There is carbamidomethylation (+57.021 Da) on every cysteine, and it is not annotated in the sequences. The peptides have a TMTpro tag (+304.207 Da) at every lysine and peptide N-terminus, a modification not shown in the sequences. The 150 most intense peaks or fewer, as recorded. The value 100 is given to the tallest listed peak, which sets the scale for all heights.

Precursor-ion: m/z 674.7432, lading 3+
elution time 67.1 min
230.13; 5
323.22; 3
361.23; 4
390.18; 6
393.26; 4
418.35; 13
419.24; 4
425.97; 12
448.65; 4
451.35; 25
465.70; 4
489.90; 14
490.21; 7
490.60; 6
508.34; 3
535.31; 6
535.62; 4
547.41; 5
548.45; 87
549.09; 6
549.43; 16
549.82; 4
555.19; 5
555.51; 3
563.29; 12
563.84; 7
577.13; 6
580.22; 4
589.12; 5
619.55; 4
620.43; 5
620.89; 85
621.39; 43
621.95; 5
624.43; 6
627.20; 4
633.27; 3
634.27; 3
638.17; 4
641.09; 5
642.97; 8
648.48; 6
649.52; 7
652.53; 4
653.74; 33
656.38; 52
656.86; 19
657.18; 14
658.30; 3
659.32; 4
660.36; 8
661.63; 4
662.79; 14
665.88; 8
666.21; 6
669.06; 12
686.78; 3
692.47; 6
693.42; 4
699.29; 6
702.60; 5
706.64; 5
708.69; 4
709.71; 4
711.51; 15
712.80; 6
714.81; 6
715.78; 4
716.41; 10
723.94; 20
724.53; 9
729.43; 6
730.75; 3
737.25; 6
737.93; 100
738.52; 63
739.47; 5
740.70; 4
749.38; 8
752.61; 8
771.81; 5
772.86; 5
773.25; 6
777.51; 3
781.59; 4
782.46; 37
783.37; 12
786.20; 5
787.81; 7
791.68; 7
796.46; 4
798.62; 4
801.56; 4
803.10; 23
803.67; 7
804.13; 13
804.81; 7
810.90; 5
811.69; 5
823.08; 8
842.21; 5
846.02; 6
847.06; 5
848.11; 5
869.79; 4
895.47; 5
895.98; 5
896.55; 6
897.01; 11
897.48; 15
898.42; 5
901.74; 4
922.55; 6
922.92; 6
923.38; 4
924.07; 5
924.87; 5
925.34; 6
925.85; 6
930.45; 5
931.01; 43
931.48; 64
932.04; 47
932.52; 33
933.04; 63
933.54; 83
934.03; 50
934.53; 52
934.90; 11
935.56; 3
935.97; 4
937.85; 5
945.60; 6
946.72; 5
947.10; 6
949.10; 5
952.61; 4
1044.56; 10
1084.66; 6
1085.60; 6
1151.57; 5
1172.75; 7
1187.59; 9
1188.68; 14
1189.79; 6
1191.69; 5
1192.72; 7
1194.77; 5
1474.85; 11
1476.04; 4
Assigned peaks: 737.93 (b7++) | 548.45 (y2+) | 620.89 (b5++) | 656.38 (b6++) | 782.46 (y4+) | 451.35 (y1+) | 803.10 (y8++) | 897.48 (y5+) | 711.51 (y3+) | 489.90 (b3++) | 418.35 (b1+) | 563.29 (b4++) | 783.37 (y4+ isotope) | 425.97 (b2++) | 669.06 (precursor-H2O+++) | 1474.85 (b7+) | 1044.56 (y6+) | 898.42 (y5+ isotope) | 1476.04 (b7+ isotope) | 419.24 (b1+ isotope)
Peptide: LKQFDAYPK (prob. 99%)
Modified residues: only the fixed ones
Chemical formula: C77[13C]21H155N15[15N]6O23
Calculated monoisotopic mass: 2021.2131 Da
Error: -2.6 ppm
Intensity explained: 30%
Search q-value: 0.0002
Measured neutral mass: 2021.208 Da
Residues the ladder does not order: none

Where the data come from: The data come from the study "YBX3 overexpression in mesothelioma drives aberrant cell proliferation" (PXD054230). The sample is from Homo sapiens. OOPS (AGPC phase partition) interfaces and inputs solubilised in RapiGest, reduced, alkylated, trypsin digested, TMTpro labelled, high-pH reverse-phase fractionated; nano-LC C18 on Orbitrap Eclipse, DDA with TMT MS2/MS3. Conditions of this sample: material: cultured cells; mixed conditions: mesothelioma patient-derived cell lines 7T, 8T, 13T and healthy primary control cells. The peptides come from proteins digested with trypsin. The fragmentation method was CID. MS2 resolution: low (0.5 m/z tolerance).